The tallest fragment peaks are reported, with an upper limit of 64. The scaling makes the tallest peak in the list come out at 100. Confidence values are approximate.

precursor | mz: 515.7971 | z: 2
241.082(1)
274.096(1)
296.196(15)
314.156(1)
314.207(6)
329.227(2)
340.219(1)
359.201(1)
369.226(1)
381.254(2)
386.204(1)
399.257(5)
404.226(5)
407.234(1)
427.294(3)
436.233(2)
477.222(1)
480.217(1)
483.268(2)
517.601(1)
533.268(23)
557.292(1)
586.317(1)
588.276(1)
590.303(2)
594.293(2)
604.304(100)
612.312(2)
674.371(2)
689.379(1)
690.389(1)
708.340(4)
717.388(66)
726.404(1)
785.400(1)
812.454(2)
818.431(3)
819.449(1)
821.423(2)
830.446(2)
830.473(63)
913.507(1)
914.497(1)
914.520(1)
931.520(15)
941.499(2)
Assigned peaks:
- 296.20: b3-H2O+
- 314.21: b3+
- 359.20: y6++
- 399.26: internal-TLLA
- 404.23: y3+
- 427.29: b4+
- 533.27: y4+
- 604.30: y5+
- 717.39: y6+
- 830.47: y7+
- 913.51: y8-H2O+
- 914.50: y8-NH3+
- 931.52: y8+
Candidate: VTLLAEQTR (secure)
Mods: none | Chemical formula: C44H79N13O15 | Monoisotopic mass: 1029.5819 Da | Error: -2.1 ppm | Intensity explained: 86% | Backbone bonds with an ion: 6 of 8 | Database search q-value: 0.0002 | Source protein: Dimethylallyltransferase/geranyltranstransferase (CCNA_02150, A0A0H3C9P5) | Residues: 261-269 | Taxon: Caulobacter vibrioides
Another precursor seems to contribute: GGAHITGGGLIENPPR/3 at m/z 515.94, with y3+ 369.23, b5+ 436.23, y4+ 483.27, y5+ 612.31, b9+ 708.34, b10+ 821.42

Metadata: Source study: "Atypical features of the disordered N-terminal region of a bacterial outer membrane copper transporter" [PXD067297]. The sample is from Caulobacter vibrioides NA1000. Sample details: strain: NA1000; medium: PYE. The proteins had been digested by trypsin. The spectra were recorded on timsTOF Pro.